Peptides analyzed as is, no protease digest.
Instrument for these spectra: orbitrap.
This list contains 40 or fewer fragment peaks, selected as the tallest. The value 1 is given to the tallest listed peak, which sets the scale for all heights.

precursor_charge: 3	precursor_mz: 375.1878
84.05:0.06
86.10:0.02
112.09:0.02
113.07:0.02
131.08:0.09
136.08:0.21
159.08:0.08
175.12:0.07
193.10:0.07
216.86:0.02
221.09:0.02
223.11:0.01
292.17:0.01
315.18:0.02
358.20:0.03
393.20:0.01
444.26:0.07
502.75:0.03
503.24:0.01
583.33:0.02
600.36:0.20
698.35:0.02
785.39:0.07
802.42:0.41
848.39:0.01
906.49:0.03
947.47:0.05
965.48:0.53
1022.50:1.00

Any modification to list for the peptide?
Modifications to report: none.

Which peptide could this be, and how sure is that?
  TGYSDRPTAR, 0.99

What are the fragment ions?
112.09 -> immonium R-NH3, 131.08 -> a2+, 136.08 -> immonium Y, 159.08 -> b2+, 175.12 -> y1+, 193.10 -> int GY-CO, 221.09 -> int GY, 292.17 -> y5-NH3++, 358.20 -> y6++, 393.20 -> y7-NH3++, 444.26 -> y4+, 502.75 -> y9-H2O++, 503.24 -> y9-NH3++, 583.33 -> y5-NH3+, 600.36 -> y5+, 698.35 -> y6-NH3+, 785.39 -> y7-NH3+, 802.42 -> y7+, 947.47 -> y8-H2O+, 965.48 -> y8+, 1022.50 -> y9+

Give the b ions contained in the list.
b2.

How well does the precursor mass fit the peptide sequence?
The error is -0.2 ppm, given a calculated m/z of 375.1879.

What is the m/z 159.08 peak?
The peak at m/z 159.08 belongs to b2+, i.e. the first 2 residues (TG), charge 1+.

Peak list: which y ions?
y1, y4, y5, y6, y7, y8 and y9.